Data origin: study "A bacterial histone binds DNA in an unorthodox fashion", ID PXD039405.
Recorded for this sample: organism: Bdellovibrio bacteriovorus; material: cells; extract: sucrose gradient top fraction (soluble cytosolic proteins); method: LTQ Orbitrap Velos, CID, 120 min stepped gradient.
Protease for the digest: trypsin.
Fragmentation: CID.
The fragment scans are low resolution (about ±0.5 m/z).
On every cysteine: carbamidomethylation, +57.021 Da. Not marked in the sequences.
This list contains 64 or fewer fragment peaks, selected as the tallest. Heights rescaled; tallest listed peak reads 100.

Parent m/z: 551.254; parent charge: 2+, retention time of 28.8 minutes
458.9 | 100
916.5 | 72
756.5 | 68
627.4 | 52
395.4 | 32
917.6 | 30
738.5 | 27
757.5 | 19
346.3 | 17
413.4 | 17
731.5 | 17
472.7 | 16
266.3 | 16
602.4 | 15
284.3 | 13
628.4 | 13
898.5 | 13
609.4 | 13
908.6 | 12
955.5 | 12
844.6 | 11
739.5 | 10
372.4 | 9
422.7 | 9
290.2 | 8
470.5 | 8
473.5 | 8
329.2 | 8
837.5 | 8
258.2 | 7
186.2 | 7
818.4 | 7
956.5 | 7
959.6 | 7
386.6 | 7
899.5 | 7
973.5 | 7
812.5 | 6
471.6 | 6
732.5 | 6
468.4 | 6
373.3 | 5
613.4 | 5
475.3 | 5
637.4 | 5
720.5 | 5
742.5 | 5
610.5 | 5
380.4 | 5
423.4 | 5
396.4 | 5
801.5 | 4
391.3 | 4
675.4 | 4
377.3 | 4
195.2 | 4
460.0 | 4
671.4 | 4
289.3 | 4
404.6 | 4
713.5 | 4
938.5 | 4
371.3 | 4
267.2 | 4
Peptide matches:
- NACETLEHK (prob. 99%)
Calculated monoisotopic mass: 1100.4921 Da
Matched intensity: 63%
Cleavages seen: 6 of 8
Protein: Aspartate ammonia-lyase (B9G79_04945, A0A1Z3N6C4)
Location: 381-389
Organism: Bdellovibrio bacteriovorus
Measured neutral mass: 1100.493 Da
Identified fragments: y7 2+ = 458.9 | y7 = 916.5 | y6 = 756.5 | y5 = 627.4 | y7 isotope = 917.6 | y6-H2O = 738.5 | y6 isotope = 757.5 | b3 = 346.3 | y3 = 413.4 | y2-H2O = 266.3 | y2 = 284.3 | y5 isotope = 628.4 | y7-H2O = 898.5 | y5-H2O = 609.4 | b8 = 955.5 | b3-NH3 = 329.2 | b2 = 186.2 | b7 = 818.4 | b8 isotope = 956.5 | b4 = 475.3 | b7-NH3 = 801.5 | b6-H2O = 671.4 | b8-NH3 = 938.5